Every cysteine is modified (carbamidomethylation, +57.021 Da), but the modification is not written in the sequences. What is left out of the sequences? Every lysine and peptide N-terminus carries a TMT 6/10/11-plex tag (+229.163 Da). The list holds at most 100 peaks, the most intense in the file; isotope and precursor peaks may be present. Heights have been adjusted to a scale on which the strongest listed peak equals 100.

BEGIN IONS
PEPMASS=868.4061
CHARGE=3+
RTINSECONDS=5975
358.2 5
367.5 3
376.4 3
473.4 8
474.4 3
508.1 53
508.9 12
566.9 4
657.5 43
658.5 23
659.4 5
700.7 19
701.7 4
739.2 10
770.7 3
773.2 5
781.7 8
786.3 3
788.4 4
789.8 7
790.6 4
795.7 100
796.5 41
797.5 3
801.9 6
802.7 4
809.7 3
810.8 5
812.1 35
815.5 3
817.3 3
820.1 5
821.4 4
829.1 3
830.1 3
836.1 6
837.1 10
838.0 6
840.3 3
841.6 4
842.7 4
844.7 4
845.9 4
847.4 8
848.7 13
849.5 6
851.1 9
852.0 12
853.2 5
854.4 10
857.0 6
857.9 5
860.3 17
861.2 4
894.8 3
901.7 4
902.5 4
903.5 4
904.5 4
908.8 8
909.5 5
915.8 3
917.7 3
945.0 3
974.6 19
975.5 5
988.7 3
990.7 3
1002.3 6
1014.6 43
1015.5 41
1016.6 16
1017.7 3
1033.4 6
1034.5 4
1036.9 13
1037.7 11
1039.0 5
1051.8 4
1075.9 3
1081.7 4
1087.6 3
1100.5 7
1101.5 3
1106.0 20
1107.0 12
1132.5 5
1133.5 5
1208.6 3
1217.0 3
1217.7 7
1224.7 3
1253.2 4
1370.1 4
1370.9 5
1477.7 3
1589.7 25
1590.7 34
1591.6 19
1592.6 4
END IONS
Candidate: EADDDEEVDDNIPEMPSPK (99%)
Modified residues: only the fixed ones; Molecular formula: C103[13C]8H173N23[15N]2O44S; Matched intensity: 34%; Cleavages seen: 10 of 18; Protein's organism: Homo sapiens; Order not shown by the fragments: E1-A2, D3-E6, D9-N11, P13-E14, P16-S17
Fragment annotation: 376.4 [y1]; 473.4 [y2]; 657.5 [y4]; 788.4 [y5]; 1014.6 [y7]; 508.1 [y7++]; 1087.6 [y17++]; 904.5 [b6]; 1033.4 [b7]; 1132.5 [b8]; 739.2 [b11++]; 1589.7 [b12]; 795.7 [b12++]; 474.4 [y2 M+1]; 658.5 [y4 M+1]; 1034.5 [b7 M+1]

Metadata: The sample was sourced from Homo sapiens. Digestion: trypsin. Acquisition: CID on Orbitrap Fusion Lumos. Fragment tolerance: 0.5 m/z.